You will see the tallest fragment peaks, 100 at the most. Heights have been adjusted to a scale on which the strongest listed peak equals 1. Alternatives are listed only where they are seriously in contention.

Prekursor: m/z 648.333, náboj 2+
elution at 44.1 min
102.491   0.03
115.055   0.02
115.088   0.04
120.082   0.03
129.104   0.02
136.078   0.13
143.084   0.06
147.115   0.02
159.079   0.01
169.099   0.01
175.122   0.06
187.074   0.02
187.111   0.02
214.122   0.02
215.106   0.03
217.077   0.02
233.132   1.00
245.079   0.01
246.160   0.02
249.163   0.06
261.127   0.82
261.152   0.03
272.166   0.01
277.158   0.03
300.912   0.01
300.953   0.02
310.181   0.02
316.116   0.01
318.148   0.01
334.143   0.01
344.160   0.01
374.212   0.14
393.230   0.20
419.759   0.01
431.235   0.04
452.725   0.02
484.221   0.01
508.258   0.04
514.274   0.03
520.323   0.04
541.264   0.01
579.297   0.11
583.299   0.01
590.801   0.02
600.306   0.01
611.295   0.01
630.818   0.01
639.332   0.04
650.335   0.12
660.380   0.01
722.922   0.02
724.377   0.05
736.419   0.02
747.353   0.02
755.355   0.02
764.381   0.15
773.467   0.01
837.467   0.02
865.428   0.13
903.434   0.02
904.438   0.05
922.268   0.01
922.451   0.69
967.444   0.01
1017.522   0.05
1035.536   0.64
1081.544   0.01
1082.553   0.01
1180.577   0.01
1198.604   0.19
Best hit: PYLGTNAADFAR 99%
Modified residues: none
Calculated mass: 1294.6306 Da
Explained intensity: 89%
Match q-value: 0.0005
Species: Brochothrix thermosphacta
Neutral mass: 1294.651 Da
Explained peaks: 175.122 y1; 246.160 y2; 393.230 y3; 508.258 y4; 579.297 y5; 650.335 y6; 764.381 y7; 865.428 y8; 922.451 y9; 1035.536 y10; 1198.604 y11; 261.127 b2; 374.212 b3; 431.235 b4; 903.434 b9; 747.353 y7-NH3; 904.438 y9-H2O; 452.725 y9-H2O++; 1017.522 y10-H2O; 590.801 y11-H2O++; 514.274 b5-H2O; 233.132 a2; 639.332 precursor-H2O++; 115.088 int AA-CO; 143.084 int AA; 159.079 int GT; 187.074 int AD; 249.163 int YL-CO; 272.166 int LGT; 277.158 int YL; 334.143 int ADF; 344.160 int GTNA; 120.082 imm(F); 136.078 imm(Y)

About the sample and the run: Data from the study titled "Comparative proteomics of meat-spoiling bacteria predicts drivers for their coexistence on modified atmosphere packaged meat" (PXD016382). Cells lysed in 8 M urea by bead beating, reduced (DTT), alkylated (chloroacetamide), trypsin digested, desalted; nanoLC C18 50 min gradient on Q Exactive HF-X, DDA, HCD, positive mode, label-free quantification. Sample details: material: bacterial cells; medium: meat simulation medium; time: exponential growth phase. Digestion enzyme: trypsin. The fragmentation method was HCD, and the measurements were made on Q Exactive HF-X.